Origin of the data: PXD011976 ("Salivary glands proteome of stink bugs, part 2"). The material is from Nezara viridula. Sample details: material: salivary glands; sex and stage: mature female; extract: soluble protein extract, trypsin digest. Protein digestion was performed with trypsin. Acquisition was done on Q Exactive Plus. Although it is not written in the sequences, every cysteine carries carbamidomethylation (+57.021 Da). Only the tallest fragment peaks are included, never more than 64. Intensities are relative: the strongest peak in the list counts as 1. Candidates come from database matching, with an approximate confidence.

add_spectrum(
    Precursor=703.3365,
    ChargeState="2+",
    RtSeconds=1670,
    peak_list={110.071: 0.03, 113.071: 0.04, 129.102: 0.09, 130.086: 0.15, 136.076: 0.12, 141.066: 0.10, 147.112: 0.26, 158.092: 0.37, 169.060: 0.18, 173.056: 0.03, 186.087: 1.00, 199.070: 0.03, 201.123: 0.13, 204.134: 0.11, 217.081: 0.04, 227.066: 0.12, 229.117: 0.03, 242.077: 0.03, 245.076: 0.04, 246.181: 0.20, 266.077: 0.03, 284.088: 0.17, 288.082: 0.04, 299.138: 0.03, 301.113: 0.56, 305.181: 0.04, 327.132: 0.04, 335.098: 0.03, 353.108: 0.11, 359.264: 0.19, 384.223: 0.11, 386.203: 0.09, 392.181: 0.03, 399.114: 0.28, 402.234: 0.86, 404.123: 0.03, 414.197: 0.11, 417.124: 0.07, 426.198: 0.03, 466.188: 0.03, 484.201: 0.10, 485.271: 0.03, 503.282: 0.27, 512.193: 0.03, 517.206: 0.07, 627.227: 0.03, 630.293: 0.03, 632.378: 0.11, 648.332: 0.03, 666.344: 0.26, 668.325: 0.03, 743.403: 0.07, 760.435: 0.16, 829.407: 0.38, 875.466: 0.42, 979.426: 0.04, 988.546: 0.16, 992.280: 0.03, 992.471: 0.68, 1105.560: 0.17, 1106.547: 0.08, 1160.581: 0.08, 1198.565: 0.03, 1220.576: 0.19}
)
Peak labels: {"y1-H2O": 129.102, "y1-NH3": 130.086, "Y immonium": 136.076, "y1": 147.112, "a2": 158.092, "b2-NH3": 169.060, "b2": 186.087, "int. DI-CO": 201.123, "y2": 204.134, "int. DI": 229.117, "b3-NH3": 284.088, "int. YY-CO": 299.138, "b3": 301.113, "y3": 305.181, "int. YY": 327.132, "y4-H2O": 384.223, "a4": 386.203, "int. DIY": 392.181, "y4": 402.234, "b4": 414.197, "y5-H2O": 485.271, "y5": 503.282, "y6-H2O": 648.332, "y6": 666.344, "y7": 829.407, "y8": 992.471, "y9": 1105.560, "y10": 1220.576}
Leading candidate: NADIYYYTPTGK
P(correct): 99%
Calculated monoisotopic mass: 1404.6561 Da; Error: +1.6 ppm; Intensity explained: 69%; Cleavages seen: 10 of 11; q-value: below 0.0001; Taxon: Nezara viridula; Stretches of unproven order: N1-A2